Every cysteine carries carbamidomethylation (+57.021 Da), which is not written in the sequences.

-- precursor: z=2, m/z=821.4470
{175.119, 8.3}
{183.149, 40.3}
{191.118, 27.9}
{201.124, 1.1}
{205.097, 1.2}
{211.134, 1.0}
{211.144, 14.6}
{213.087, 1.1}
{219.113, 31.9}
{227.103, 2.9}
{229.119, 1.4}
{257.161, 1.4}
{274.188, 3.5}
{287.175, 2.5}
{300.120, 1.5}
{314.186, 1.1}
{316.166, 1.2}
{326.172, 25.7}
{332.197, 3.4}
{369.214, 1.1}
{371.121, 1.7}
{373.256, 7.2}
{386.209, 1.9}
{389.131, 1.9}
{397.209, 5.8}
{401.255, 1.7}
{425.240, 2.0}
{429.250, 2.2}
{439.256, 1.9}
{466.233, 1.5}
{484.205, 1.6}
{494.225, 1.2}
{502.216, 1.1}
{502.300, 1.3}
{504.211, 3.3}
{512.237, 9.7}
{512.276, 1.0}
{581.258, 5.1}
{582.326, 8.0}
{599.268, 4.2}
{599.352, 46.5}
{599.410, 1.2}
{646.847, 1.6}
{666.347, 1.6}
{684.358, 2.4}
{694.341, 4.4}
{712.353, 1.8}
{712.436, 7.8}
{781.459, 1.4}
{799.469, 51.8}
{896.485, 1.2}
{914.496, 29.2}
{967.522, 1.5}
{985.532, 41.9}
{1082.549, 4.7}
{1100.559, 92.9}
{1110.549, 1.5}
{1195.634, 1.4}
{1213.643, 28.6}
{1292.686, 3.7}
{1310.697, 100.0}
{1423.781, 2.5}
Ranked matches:
1) AFLPIDADSIPEVVR	very high
PTMs: none
Chemical formula: C75H120N18O23
Error: +1.3 ppm
Cleavage: one end was not made by the enzyme
Ions assigned: 175.119 [y1], 274.188 [y2], 373.256 [y3], 502.300 [y4], 599.352 [y5], 712.436 [y6], 799.469 [y7], 914.496 [y8], 985.532 [y9], 1100.559 [y10], 1213.643 [y11], 1310.697 [y12], 1423.781 [y13], 219.113 [b2], 332.197 [b3], 429.250 [b4], 257.161 [y2-NH3], 582.326 [y5-NH3], 781.459 [y7-H2O], 896.485 [y8-H2O], 967.522 [y9-H2O], 1082.549 [y10-H2O], 1195.634 [y11-H2O], 1292.686 [y12-H2O], 646.847 [y12-H2O++], 314.186 [b3-H2O], 191.118 [a2], 401.255 [a4], 183.149 [LP-CO internal], 201.124 [SI internal], 211.144 [LP internal], 227.103 [PE internal], 229.119 [ID internal], 326.172 [PID internal], 389.131 [DADS internal], 397.209 [PIDA internal], 425.240 [PEVV internal], 439.256 [LPID internal], 512.237 [PIDAD internal], 599.268 [PIDADS internal]

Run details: The sample derives from Caenorhabditis elegans. Experimental condition: strain: syp-4::ha(ie29); gfp::cosa-1(meIs8); genotype: HA-tagged SYP-4, GFP-tagged COSA-1; material: meiotic nuclei from germline; time: young adult (48 hours after L1); medium: peptone-enriched nematode growth medium with E. coli OP50; treatment: bait: anti-HA antibody (SYP-4::HA); extract: anti-HA immunoprecipitation, in-gel digestion. Cleavage enzyme: chymotrypsin.